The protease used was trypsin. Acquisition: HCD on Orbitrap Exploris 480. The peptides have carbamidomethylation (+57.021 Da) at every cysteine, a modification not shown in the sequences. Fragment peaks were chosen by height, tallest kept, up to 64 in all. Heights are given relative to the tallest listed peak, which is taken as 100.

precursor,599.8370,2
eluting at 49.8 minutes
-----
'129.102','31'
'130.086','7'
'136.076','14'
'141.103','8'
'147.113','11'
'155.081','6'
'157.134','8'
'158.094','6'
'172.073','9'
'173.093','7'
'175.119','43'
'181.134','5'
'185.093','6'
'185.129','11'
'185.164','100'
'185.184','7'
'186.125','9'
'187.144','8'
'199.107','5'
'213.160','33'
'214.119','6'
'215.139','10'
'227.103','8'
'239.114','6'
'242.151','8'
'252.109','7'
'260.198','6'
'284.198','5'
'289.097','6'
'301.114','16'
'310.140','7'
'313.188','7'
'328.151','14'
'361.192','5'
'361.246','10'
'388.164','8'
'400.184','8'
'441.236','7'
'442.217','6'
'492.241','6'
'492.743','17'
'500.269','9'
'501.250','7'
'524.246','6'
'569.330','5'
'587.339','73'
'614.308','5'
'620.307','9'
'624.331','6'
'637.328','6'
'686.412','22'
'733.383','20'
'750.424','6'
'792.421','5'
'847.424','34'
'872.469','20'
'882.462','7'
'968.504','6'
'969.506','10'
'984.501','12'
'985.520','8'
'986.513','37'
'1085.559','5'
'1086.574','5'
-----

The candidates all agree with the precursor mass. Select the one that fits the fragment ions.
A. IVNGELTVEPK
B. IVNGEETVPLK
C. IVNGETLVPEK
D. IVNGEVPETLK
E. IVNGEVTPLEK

(D)
How many b and y ions does each candidate match? 5 for A, 6 for B, 6 for C, 8 for D and 6 for E.

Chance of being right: 0.99
Fragment ions: 129.10 is y1-H2O+; 130.09 is y1-NH3+; 147.11 is y1+; 172.07 is internal NG; 185.16 is a2+; 186.13 is internal VN-CO; 187.14 is internal TL-CO; 199.11 is internal PE-CO; 213.16 is b2+; 214.12 is internal VN; 215.14 is internal TL; 227.10 is internal PE; 260.20 is y2+; 301.11 is internal NGE; 310.14 is internal PET-H2O; 328.15 is internal PET; 361.25 is y3+; 400.18 is internal VNGE; 441.24 is internal PETL; 569.33 is y5-H2O+; 587.34 is y5+; 686.41 is y6+; 872.47 is y8+; 968.50 is y9-H2O+; 969.51 is y9-NH3+; 986.51 is y9+